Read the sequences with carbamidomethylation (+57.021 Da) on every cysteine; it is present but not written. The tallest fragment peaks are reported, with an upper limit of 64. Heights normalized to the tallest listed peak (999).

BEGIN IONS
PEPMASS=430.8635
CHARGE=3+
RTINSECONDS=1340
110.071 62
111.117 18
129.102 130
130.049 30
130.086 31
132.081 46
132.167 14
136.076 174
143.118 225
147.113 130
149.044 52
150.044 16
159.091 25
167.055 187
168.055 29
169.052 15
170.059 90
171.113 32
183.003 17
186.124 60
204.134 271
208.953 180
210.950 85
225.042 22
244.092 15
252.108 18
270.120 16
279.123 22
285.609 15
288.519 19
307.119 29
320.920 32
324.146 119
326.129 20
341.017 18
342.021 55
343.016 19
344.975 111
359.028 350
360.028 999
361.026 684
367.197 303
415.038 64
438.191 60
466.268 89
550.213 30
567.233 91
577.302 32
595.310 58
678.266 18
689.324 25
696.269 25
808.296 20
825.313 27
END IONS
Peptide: WHNEEEVYGK
Chance of being right: 0.99
Chemical formula: C58H79N15O19
Precursor error: +0.8 ppm
Intensity explained: 33%
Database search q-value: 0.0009
Precursor neutral mass: 1289.569 Da
Stretches of unproven order: W1-H2
Fragment ions: y1 = 147.11; y2 = 204.13; y3 = 367.20; y4 = 466.27; y5 = 595.31; b2 = 324.15; b3 = 438.19; b4 = 567.23; b5 = 696.27; b6 = 825.31; y1-H2O = 129.10; y1-NH3 = 130.09; y2-H2O = 186.12; y5-H2O = 577.30; b4-NH3 = 550.21; b5-H2O = 678.27; b6-NH3 = 808.30; imm H = 110.07; imm Y = 136.08; imm W = 159.09

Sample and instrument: Sample conditions: organism: Medusavirus; material: purified virus particles; extract: whole virion proteins, tryptic digest; genome: AP018495. The proteins underwent trypsin digestion. The instrument used was Q Exactive Plus.